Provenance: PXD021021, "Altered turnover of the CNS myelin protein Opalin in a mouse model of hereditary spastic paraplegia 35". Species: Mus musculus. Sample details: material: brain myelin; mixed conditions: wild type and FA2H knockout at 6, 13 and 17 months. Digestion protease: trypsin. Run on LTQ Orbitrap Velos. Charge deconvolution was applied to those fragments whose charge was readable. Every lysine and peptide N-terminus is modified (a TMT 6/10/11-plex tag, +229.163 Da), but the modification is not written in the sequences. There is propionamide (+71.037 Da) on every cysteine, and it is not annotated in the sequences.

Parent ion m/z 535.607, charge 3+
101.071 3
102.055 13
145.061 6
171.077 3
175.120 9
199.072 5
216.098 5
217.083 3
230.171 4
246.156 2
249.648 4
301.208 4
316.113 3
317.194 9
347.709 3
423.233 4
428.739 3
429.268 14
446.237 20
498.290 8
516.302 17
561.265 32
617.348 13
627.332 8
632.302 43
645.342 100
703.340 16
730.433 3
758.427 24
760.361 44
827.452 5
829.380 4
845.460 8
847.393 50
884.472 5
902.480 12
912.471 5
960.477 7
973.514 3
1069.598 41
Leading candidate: AQSELSGAADEAAR, 99%
Modifications: only the fixed ones
Intensity explained: 89%
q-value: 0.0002
Protein: ATP synthase F(1) complex subunit delta, mitochondrial (Atp5f1d, Q9D3D9)
Taxon: Mus musculus
Residues whose order the peaks leave open: none
Ions assigned:
175.120 → y1
246.156 → y2
317.194 → y3
446.237 → y4
561.265 → y5
632.302 → y6
703.340 → y7
760.361 → y8
847.393 → y9
960.477 → y10
301.208 → b1
429.268 → b2
516.302 → b3
645.342 → b4
758.427 → b5
845.460 → b6
902.480 → b7
973.514 → b8
829.380 → y9-H2O
498.290 → b3-H2O
627.332 → b4-H2O
827.452 → b6-H2O
884.472 → b7-H2O
617.348 → a4
730.433 → a5
145.061 → SG internal
199.072 → SE-H2O internal
216.098 → QS internal
217.083 → SE internal
316.113 → ADE internal
101.071 → immonium Q
102.055 → immonium E
230.171 → cleaved tag